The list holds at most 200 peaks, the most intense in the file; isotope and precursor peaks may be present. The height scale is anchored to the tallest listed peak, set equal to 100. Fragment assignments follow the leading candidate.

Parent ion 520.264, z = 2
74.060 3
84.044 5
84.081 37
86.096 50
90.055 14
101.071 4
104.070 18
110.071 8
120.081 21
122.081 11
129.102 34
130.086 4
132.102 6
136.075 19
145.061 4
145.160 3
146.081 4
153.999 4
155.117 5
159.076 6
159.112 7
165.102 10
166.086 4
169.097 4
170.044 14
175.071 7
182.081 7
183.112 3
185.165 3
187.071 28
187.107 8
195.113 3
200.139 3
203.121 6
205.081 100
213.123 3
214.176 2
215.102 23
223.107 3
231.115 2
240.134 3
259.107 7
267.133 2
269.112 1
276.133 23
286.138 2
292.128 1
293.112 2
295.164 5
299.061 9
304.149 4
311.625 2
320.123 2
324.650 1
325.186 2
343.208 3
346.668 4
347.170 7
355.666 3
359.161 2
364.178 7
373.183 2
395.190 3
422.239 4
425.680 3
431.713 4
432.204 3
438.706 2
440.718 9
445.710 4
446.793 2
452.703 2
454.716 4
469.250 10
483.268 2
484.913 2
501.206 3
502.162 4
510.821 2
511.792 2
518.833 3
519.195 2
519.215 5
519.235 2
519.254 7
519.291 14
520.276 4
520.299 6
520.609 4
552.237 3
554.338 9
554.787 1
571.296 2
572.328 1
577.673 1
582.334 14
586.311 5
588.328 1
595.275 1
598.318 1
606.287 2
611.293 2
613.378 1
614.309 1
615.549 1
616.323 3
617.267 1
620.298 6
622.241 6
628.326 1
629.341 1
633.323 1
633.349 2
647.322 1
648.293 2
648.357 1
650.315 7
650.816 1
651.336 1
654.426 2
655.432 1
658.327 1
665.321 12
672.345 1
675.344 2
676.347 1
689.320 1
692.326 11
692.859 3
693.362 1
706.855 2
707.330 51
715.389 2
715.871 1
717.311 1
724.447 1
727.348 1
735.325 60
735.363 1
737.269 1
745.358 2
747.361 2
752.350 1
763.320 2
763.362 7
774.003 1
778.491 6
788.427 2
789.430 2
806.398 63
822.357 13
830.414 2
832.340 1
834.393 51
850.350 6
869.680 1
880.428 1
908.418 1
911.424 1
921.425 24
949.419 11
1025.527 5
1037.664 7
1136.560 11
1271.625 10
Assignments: 132.102 [y1], 295.164 [y2], 606.287 [y5], 911.424 [y8], 200.139 [b2], 571.296 [b5], 658.327 [b6], 745.358 [b7], 373.183 [b7²⁺], 908.418 [b8], 454.716 [b8²⁺], 183.112 [b2-NH3], 727.348 [b7-H2O], 364.178 [b7-H2O²⁺], 445.710 [b8-H2O²⁺], 880.428 [a8], 84.081 [imm. K-NH3], 86.096 [imm. L/I], 110.071 [imm. H], 120.081 [imm. F], 136.075 [imm. Y]
Best candidate: KAFSHSSYL
How sure: 85%
PTMs: none; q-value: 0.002; Source protein: Zinc finger protein 441 (ZNF441, Q8N8Z8); Observed mass: 1038.513 Da; Stretches of unproven order: F3-S4

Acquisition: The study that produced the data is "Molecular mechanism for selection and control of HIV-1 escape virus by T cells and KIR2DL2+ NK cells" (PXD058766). The study's record names Homo sapiens and Human immunodeficiency virus 1. HLA class I-peptide complexes immunoprecipitated with W6/32 from infected cells, acid-eluted, RP-HPLC pre-fractionated into odd/even pools; nanoLC C18 60 min gradient, Q Exactive HF-X DDA, HCD. Sample conditions: strain: CD4.221-C*12:02; material: B lymphoblastoid cells; treatment: HIV-1 NL4-3 infection; genotype: virus wild type; time: 3 days post infection; extract: HLA class I peptides (W6/32 immunoprecipitation); fraction: even fraction pool. The peptides were not produced by a protease digestion step.